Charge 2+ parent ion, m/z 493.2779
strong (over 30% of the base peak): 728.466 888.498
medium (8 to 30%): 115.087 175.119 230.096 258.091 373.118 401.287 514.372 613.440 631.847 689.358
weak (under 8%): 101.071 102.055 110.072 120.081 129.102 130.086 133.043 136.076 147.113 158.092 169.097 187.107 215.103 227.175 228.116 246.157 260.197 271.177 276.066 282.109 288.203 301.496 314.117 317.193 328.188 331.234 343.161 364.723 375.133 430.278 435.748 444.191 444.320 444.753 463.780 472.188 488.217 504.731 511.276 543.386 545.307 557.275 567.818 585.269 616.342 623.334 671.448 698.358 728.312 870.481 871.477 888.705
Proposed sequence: PC(cam)DVLLLR
Estimated probability: 99%
Competing matches: none close
Modified residues: carbamidomethylation on C2; Theoretical neutral mass: 984.5426 Da; Intensity explained: 75%; Bonds covered: 7 of 7; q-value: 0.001; Observed mass: 984.541 Da; Peptide ends: one end was not made by the enzyme; Residues whose order the peaks leave open: none
Peaks accounted for: 175.119 y1 +R, 288.203 y2 +L, 401.287 y3 +L, 514.372 y4 +L, 613.440 y5 +V, 728.466 y6 +D, 888.498 y7 +C(cam), 444.753 y7²⁺, 258.091 b2 +PC(cam), 373.118 b3 +D, 472.188 b4 +V, 585.269 b5 +L, 698.358 b6 +L, 158.092 y1-NH3, 271.177 y2-NH3, 870.481 y7-H2O, 871.477 y7-NH3, 435.748 y7-H2O²⁺, 230.096 a2, 444.191 a4, 557.275 a5, 187.107 int(DV-CO), 215.103 int(DV), 227.175 int(LL), 276.066 int(C(cam)D), 328.188 int(DVL), 375.133 int(C(cam)DV), 488.217 int(C(cam)DVL), 133.043 immonium C(cam)

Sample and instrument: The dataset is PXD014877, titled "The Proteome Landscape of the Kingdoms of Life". The sample: organism: Gallus gallus; fraction: high-pH fraction 7. The sample was digested using trypsin. Which instrument and fragmentation? Q Exactive and HCD.